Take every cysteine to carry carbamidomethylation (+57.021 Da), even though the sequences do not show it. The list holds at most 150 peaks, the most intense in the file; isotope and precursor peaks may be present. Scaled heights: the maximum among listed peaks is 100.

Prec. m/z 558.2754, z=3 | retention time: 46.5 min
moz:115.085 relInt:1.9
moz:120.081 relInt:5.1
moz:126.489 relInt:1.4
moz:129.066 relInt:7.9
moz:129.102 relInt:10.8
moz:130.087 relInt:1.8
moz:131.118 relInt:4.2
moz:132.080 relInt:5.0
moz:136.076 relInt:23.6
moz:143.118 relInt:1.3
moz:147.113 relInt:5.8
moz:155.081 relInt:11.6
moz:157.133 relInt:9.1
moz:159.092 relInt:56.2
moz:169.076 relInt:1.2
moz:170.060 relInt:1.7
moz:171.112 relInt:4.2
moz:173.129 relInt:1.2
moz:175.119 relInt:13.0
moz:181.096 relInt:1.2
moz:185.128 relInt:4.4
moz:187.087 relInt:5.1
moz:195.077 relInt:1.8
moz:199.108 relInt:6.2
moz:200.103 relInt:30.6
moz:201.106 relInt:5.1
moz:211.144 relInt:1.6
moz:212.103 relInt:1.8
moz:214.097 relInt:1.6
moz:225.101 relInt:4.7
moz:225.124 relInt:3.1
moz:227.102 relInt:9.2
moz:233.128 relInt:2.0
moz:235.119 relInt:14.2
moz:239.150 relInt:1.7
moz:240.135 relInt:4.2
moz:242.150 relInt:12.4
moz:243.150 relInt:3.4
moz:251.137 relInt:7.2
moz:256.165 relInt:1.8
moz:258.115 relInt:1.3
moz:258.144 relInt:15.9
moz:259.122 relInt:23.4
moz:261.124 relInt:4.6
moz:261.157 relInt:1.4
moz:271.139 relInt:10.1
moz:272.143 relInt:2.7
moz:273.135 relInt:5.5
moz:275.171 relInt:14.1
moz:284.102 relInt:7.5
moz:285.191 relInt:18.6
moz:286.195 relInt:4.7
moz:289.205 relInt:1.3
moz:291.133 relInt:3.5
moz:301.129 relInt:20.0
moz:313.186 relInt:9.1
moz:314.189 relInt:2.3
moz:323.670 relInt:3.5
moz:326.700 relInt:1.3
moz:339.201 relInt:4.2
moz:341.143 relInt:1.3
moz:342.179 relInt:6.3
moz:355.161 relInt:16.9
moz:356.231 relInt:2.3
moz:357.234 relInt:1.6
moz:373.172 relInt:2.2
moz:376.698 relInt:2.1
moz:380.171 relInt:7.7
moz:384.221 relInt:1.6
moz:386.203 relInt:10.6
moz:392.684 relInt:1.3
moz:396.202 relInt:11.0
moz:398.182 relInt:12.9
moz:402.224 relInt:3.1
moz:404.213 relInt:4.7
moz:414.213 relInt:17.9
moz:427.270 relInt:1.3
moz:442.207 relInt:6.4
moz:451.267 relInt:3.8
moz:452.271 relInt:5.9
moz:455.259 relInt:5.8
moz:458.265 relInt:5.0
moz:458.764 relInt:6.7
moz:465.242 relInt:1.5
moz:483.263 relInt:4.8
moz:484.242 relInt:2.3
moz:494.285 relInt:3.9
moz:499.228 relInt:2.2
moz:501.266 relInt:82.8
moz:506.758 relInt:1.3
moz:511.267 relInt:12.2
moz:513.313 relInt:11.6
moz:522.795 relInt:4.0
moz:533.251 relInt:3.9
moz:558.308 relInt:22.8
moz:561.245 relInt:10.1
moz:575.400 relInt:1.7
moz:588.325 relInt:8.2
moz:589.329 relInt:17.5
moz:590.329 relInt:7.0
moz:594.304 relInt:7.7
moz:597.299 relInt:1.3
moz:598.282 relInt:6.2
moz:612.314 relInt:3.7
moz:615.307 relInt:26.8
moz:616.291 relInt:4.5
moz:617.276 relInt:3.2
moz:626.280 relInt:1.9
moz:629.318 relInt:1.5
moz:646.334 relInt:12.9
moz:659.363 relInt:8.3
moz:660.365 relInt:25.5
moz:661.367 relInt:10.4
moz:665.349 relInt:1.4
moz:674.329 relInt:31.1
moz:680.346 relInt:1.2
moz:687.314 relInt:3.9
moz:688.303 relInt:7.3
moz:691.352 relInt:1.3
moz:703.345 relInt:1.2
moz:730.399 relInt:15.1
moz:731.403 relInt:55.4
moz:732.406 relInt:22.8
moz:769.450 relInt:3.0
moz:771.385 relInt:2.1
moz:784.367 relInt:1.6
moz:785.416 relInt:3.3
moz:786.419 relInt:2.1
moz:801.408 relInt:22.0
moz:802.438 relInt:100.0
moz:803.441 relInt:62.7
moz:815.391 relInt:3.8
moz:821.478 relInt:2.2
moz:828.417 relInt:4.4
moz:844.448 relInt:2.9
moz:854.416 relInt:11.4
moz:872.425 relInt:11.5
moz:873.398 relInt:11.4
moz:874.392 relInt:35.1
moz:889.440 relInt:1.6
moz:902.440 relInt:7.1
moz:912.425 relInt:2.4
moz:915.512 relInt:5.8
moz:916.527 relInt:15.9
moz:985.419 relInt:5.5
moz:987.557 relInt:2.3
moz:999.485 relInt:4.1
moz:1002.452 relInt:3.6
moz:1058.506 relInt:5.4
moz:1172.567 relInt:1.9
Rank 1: YPHYLPTWNPEQK
Match confidence: near certain, 99%
Modified residues: none
Molecular formula: C80H109N19O21
Calculated monoisotopic mass: 1671.8045 Da
Precursor error: -0.1 ppm
Explained intensity: 33%
Bond coverage: 11 of 12
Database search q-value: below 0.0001
Source protein: TauD/TfdA-like domain-containing protein (SMACR_08590, A0A8S8Z9B8)
Species: Sordaria macrospora
Measured neutral mass: 1671.804 Da
Residues the ladder does not order: Y1-P2
Fragment ions: 129.102 [y1-H2O], 130.087 [y1-NH3], 136.076 [immonium Y], 147.113 [y1], 159.092 [immonium W], 233.128 [a2], 251.137 [y4 2+], 258.144 [y2-NH3], 261.124 [b2], 275.171 [y2], 341.143 [int(NPE)], 355.161 [int(PEQ)], 380.171 [b3-H2O], 386.203 [y3-H2O], 392.684 [y6-NH3 2+], 398.182 [b3], 404.213 [y3], 414.213 [int(HYL)], 483.263 [y4-H2O], 484.242 [y4-NH3], 499.228 [int(PTWN)], 501.266 [y4], 511.267 [int(PHYL)], 533.251 [a4], 561.245 [b4], 597.299 [y5-H2O], 598.282 [y5-NH3], 615.307 [y5], 629.318 [y10-H2O 2+], 646.334 [a5], 674.329 [b5], 771.385 [b6], 784.367 [y6-NH3], 854.416 [b7-H2O], 872.425 [b7], 902.440 [y7], 999.485 [y8], 1058.506 [b8], 1172.567 [b9]

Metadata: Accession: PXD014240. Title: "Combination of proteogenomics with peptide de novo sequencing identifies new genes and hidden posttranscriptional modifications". The sample under study is from Sordaria macrospora. Sample details: strain: R19027 (wild type); genotype: wild type; genome: PRJNA391581; material: mycelium; time: 7 days; medium: BMM liquid medium; method: trypsin digestion, pH 8. Digestion: trypsin.